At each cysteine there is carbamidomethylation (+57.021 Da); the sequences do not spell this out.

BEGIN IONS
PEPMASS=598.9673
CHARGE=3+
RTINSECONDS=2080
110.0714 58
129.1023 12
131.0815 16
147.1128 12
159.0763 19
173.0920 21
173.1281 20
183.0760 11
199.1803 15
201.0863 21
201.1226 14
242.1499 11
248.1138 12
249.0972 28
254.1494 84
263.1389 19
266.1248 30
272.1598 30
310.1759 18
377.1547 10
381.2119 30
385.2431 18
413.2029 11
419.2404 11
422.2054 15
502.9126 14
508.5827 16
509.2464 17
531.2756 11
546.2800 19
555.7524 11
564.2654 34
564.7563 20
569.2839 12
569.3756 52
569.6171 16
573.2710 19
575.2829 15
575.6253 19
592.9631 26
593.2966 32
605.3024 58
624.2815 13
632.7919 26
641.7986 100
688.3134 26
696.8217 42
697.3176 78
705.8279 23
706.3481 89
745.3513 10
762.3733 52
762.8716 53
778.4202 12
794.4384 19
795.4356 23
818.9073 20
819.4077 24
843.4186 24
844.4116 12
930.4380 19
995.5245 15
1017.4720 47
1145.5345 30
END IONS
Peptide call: ASLLQHQSSHTGERPF [confident]
PTMs: none
Elemental formula: C77H119N25O25
Error: -0.5 ppm
Explained intensity: 73%
Bonds covered: 12 of 15
Organism: Homo sapiens
Neutral mass: 1793.880 Da
Stretches of unproven order: A1-S2, G12-E13, P15-F16
Ions assigned:
m/z 110.07: imm H
m/z 131.08: a2
m/z 159.08: b2
m/z 173.13: int(SL-28)
m/z 201.12: int(SL)
m/z 242.15: int(LQ)
m/z 254.15: b3-18
m/z 263.14: y2
m/z 266.12: int(QH)
m/z 272.16: b3
m/z 385.24: b4
m/z 413.20: y7-18^2
m/z 419.24: y3
m/z 422.21: y7^2
m/z 508.58: y13^3
m/z 509.25: y9^2
m/z 546.28: y14^3
m/z 564.27: y10-18^2
m/z 564.76: y10-17^2
m/z 573.27: y10^2
m/z 592.96: prec-18^3
m/z 593.30: prec-17^3
m/z 605.30: y5
m/z 632.79: y11-18^2
m/z 641.80: y11^2
m/z 696.82: y12-18^2
m/z 697.32: y12-17^2
m/z 705.83: y12^2
m/z 706.35: y6
m/z 762.37: y13^2
m/z 762.87: y13^2 isotope
m/z 778.42: b7
m/z 818.91: y14^2
m/z 819.41: y14^2 isotope
m/z 843.42: y7
m/z 930.44: y8
m/z 1017.47: y9
m/z 1145.53: y10

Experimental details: Source organism: Homo sapiens. The fragmentation method was HCD.